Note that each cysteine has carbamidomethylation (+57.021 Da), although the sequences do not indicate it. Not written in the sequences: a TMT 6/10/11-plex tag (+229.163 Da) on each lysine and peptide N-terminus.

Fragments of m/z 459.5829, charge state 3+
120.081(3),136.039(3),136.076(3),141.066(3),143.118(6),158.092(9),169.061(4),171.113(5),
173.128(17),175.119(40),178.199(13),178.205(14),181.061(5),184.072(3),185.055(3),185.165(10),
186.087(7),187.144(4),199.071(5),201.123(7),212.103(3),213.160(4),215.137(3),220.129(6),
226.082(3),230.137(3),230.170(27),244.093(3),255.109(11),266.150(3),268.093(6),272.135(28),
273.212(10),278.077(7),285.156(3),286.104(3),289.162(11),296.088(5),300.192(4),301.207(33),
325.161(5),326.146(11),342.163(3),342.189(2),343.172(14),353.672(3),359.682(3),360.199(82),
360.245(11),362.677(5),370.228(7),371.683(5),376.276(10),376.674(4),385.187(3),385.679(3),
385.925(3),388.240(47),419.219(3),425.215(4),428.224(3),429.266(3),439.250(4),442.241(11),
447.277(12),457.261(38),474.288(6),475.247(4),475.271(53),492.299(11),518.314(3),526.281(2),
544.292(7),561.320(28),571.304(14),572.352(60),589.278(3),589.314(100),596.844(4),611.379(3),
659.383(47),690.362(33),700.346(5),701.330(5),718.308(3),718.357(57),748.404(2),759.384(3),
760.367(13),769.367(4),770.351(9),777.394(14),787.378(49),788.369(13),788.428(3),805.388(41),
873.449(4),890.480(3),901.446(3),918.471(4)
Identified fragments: y(1) +R = 175.119; y(2) +N = 289.162; y(3) +A = 360.199; y(4)^2 +V = 230.137; y(5) +L = 572.352; y(6) +S = 659.383; y(7) +E = 788.428; b(1) +A = 301.207; b(2) +S = 388.240; b(3) +S = 475.271; b(4) +N = 589.314; b(5) +E = 718.357; b(6) +S = 805.388; b(7) +L = 918.471; y(1)-NH3 = 158.092; y(2)-NH3 = 272.135; y(3)-H2O = 342.189; y(3)-NH3 = 343.172; y(4)-NH3 = 442.241; b(2)-H2O = 370.228; b(3)-H2O = 457.261; b(4)-H2O = 571.304; b(5)-H2O = 700.346; b(5)-NH3 = 701.330; b(6)-H2O = 787.378; b(6)-NH3 = 788.369; b(7)-NH3 = 901.446; a(1) = 273.212; a(2) = 360.245; a(3) = 447.277; a(4) = 561.320; a(5) = 690.362; a(6) = 777.394; a(7) = 890.480; VA-CO internal = 143.118; VA internal = 171.113; SL-CO internal = 173.128; LV-CO internal = 185.165; AN internal = 186.087; SL internal = 201.123; LV internal = 213.160; NE-H2O internal = 226.082; NE internal = 244.093; VAN internal = 285.156; SLV internal = 300.192; intact tag = 230.170
Best hit: ASSNESLVANR
Chance of being right: 99%
Modified residues: only the fixed ones | Elemental formula: C53[13C]4H98N17[15N]O21 | Precursor error: +0.7 ppm | Matched intensity: 79% | Bonds covered: 10 of 10 | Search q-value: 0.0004 | Source protein: Lamina-associated polypeptide 2, isoforms beta/delta/epsilon/gamma (Tmpo, Q61029) | Precursor neutral mass: 1375.727 Da | Stretches of unproven order: none

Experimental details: The sample analysed here came from Mus musculus. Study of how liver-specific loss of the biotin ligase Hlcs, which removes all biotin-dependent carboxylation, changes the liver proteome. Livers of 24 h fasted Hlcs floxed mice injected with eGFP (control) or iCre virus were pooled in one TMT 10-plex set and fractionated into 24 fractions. Proteolysis was carried out with trypsin. Spectra were recorded on Orbitrap Fusion Lumos using HCD fragmentation.